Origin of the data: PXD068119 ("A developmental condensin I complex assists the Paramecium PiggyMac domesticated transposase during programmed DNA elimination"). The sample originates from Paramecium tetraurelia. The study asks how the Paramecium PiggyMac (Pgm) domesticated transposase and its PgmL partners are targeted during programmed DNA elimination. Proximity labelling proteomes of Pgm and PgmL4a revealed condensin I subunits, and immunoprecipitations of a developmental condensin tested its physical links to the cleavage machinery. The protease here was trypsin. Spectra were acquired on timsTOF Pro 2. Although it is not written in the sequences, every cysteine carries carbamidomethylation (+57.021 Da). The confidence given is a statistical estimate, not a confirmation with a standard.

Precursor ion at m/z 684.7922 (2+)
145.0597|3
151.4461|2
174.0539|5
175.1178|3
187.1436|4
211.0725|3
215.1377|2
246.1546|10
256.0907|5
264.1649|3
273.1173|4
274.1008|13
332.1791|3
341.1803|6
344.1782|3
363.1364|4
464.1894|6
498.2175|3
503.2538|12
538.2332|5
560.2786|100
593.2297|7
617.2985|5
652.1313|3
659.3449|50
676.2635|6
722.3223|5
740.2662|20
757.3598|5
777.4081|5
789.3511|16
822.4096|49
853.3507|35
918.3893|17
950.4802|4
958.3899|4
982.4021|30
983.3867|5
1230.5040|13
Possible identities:
1) GDTLELM(+15.99)ECER - very high
Error: +0.1 ppm | Intensity explained: 38% | Bonds covered: 7 of 10
Annotated peaks:
145.0597|3 "a2"
151.4461|2 "n/a"
174.0539|5 "n/a"
175.1178|3 "y1"
187.1436|4 "n/a"
211.0725|3 "n/a"
215.1377|2 "n/a"
246.1546|10 "n/a"
256.0907|5 "b3-H2O"
264.1649|3 "n/a"
273.1173|4 "n/a"
274.1008|13 "b3"
332.1791|3 "n/a"
341.1803|6 "n/a"
344.1782|3 "TLE internal"
363.1364|4 "n/a"
464.1894|6 "y3"
498.2175|3 "b5-H2O"
503.2538|12 "LELM(+15.99) internal"
538.2332|5 "n/a"
560.2786|100 "n/a"
593.2297|7 "y4"
617.2985|5 "n/a"
652.1313|3 "n/a"
659.3449|50 "n/a"
676.2635|6 "y5-CH4SO"
722.3223|5 "n/a"
740.2662|20 "y5"
757.3598|5 "n/a"
777.4081|5 "n/a"
789.3511|16 "y6-CH4SO"
822.4096|49 "n/a"
853.3507|35 "y6"
918.3893|17 "y7-CH4SO"
950.4802|4 "n/a"
958.3899|4 "n/a"
982.4021|30 "y7"
983.3867|5 "n/a"
1230.5040|13 "n/a"